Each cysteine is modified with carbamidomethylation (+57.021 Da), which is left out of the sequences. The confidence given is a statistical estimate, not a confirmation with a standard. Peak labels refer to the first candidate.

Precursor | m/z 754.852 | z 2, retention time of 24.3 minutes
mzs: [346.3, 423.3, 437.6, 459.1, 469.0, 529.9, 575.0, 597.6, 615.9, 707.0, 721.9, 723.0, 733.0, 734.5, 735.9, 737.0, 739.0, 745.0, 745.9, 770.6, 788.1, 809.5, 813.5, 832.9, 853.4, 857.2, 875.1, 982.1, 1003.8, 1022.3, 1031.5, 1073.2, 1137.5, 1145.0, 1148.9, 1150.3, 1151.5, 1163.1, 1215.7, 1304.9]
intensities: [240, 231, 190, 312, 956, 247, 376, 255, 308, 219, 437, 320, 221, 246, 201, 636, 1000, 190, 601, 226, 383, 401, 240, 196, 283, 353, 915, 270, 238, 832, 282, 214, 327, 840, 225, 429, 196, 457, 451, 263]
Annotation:
459.1	y5
529.9	y6
788.1	y8
875.1	y9
1022.3	y10
1137.5	y11
1163.1	b11
469.0	b5-H2O
615.9	b6-H2O
832.9	b8-NH3
745.9	precursor-H2O++
Putative peptide: EAGNDFSEEAIAAGK (0.99)
Modified residues: none; Monoisotopic mass: 1507.6791 Da; Explained intensity: 36%; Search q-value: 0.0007; Protein: Peptide chain release factor 3 (prfC, A0A2T5IQZ9); Protein positions: 235-249; Organism: Trichococcus patagoniensis

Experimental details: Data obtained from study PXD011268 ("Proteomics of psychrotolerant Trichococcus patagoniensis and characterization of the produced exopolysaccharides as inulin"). The biological source of the sample is Trichococcus patagoniensis. Proteins were cut into peptides with trypsin. Peptides were fragmented with CID and the spectra were recorded on LTQ Orbitrap. Expect fragment mass errors of up to 0.5 m/z.